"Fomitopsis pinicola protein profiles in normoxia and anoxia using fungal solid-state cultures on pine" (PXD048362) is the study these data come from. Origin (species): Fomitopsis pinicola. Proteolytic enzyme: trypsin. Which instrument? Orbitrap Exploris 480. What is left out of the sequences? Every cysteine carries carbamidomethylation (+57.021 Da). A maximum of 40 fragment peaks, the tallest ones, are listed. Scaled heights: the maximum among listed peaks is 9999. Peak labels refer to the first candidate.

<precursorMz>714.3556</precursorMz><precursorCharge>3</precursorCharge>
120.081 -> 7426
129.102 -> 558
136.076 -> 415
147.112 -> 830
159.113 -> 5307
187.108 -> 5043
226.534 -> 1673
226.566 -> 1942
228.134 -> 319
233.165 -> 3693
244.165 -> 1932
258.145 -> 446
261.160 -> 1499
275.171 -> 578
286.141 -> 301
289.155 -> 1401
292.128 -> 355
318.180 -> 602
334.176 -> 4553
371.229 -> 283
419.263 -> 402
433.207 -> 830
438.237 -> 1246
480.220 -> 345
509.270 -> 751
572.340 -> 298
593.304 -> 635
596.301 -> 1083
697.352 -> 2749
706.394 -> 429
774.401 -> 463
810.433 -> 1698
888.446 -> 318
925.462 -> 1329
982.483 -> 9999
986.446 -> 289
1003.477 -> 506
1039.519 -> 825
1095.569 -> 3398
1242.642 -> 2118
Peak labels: 147.112 -> y1, 244.165 -> y2, 572.340 -> y5, 774.401 -> y7, 888.446 -> y8, 1003.477 -> y9, 228.134 -> b2, 593.304 -> b5, 706.394 -> b6, 1039.519 -> b9, 129.102 -> y1-H2O, 986.446 -> y9-NH3, 438.237 -> b4-H2O, 286.141 -> internal ADV, 433.207 -> internal FADV, 480.220 -> internal NDLH, 120.081 -> imm(F)
Peptide: LNDLHIFADVDNSDNTLPK
Conf.: 0.98
Elemental formula: C93H145N25O33
Mass error: +0.6 ppm
Matched intensity: 25%
Bonds covered: 10 of 18
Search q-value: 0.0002
Source protein: Probable threonine--tRNA ligase, cytoplasmic (FOMPIDRAFT_1026618, S8F2H6)
Residues: 644-662
Order taken from the database: L1-N2, D3-H5, F7-D9, S13-D14, N15-L17
Probable co-eluting peptide: SVFLGDITSAYQK, charge 2, m/z 714.87; its peaks: 187.108 -> b2, 275.171 -> y2, 334.176 -> b3, 509.270 -> y4, 596.301 -> y5, 697.352 -> y6, 810.433 -> y7, 925.462 -> y8, 982.483 -> y9, 1095.569 -> y10, 1242.642 -> y11